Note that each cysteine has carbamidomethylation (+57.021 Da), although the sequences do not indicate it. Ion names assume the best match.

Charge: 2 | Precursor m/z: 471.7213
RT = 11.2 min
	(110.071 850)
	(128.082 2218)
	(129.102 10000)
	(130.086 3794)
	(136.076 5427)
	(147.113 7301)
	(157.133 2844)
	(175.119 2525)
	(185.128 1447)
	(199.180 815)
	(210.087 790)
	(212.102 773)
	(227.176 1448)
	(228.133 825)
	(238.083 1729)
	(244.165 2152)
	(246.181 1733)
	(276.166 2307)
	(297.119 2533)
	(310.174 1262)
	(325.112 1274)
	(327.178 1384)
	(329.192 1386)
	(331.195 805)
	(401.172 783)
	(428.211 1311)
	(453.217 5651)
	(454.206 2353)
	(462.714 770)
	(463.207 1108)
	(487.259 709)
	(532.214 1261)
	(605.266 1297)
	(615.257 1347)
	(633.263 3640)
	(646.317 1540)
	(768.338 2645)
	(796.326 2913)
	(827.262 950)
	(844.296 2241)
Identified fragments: y1-H2O at 129.10, y1-NH3 at 130.09, imm(Y) at 136.08, y1 at 147.11, y2 at 310.17, b3 at 401.17, p-H2O(2+) at 462.71, p-NH3(2+) at 463.21, b4 at 532.21, a5 at 605.27, b5-H2O at 615.26, b5 at 633.26, b6 at 796.33
Suggested sequence: RDEMTYK
Chance of being right: 95%
Lower-ranked matches: none in contention
Mods: none | Chemical formula: C39H63N11O14S | Calculated monoisotopic mass: 941.4277 Da | Explained intensity: 46% | Cleavages seen: 4 of 6 | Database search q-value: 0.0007 | Precursor neutral mass: 941.428 Da | Residues the ladder does not order: R1-E3

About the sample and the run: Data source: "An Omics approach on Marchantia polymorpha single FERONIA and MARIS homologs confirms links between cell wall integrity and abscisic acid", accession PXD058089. Species sampled: Marchantia polymorpha. Proteins were cut into peptides with trypsin. Precursors were fragmented using HCD; instrument: Q Exactive Plus.